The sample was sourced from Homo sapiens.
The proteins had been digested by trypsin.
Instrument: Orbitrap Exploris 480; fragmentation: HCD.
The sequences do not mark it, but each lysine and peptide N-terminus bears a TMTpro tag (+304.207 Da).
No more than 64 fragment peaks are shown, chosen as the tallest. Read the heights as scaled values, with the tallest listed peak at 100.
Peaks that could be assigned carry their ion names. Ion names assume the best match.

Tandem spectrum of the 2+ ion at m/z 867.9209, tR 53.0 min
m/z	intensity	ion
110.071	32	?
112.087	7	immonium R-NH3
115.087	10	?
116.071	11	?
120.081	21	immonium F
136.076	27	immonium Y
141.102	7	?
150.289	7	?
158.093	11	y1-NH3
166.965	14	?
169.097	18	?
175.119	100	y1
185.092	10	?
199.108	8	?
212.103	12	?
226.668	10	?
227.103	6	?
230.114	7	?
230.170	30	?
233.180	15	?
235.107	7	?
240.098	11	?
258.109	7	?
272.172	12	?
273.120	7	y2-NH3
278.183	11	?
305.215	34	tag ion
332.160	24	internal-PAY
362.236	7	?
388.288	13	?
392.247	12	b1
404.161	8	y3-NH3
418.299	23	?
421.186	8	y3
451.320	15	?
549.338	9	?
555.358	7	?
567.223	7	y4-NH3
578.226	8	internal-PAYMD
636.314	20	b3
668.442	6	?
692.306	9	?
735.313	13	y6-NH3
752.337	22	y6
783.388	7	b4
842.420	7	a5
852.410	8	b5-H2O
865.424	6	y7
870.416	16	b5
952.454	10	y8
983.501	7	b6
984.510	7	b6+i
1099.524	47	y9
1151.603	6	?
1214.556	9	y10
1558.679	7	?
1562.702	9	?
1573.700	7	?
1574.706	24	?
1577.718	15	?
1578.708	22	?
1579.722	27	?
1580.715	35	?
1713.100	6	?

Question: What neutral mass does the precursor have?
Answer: Take the m/z, subtract 1.00728, multiply what remains by 2, and you get 1733.827 Da.

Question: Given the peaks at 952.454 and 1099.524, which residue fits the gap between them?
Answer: The residue matching the gap of 147.070 is phenylalanine (F), residue mass 147.068.

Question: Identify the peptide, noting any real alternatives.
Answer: SEDFSLPAYMDR
Posterior probability: 99%

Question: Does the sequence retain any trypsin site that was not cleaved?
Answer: No, none.

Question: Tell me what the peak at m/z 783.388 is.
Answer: Assignment for m/z 783.388: b4, i.e. the first 4 residues (SEDF), charge 1+.

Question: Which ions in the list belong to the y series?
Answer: y1, y3, y6, y7, y8, y9 and y10.

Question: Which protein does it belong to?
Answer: Cytochrome c oxidase subunit 4 isoform 1, mitochondrial (COX4I1, P13073), residues 30 to 41.